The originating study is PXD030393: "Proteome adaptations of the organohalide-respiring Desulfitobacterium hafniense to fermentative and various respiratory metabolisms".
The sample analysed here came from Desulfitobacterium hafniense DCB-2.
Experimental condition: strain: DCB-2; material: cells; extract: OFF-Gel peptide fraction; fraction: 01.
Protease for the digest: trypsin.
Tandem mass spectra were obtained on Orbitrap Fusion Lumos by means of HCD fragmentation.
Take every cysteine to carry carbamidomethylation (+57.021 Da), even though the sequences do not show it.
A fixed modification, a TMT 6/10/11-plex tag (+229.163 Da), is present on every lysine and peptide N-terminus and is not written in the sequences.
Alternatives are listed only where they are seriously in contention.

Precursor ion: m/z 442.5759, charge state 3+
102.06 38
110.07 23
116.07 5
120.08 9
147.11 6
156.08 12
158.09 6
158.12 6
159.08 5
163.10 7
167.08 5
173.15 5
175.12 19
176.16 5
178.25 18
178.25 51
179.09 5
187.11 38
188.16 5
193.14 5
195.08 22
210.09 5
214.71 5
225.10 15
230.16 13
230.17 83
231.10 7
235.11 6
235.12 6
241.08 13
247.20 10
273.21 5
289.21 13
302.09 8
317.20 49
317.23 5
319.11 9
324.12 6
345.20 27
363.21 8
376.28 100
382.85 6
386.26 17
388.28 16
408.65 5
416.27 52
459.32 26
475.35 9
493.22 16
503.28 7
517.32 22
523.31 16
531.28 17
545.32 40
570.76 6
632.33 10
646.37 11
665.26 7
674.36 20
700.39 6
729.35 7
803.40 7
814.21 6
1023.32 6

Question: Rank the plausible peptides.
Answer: {"SVEEEM(+15.99)K": "firm, 99%"}

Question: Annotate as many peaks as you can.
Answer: 102.06 is imm(E), 230.17 is tag ion, 289.21 is a1, 317.20 is b1, 376.28 is y1, 388.28 is a2, 416.27 is b2, 459.32 is y2-CH4SO, 517.32 is a3, 523.31 is y2, 545.32 is b3, 646.37 is a4, 674.36 is b4, 803.40 is b5

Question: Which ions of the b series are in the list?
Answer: b1, b2, b3, b4 and b5.

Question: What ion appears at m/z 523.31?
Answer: m/z 523.31 is assigned as y2, that is, the last 2 residues (MK), charge 1+.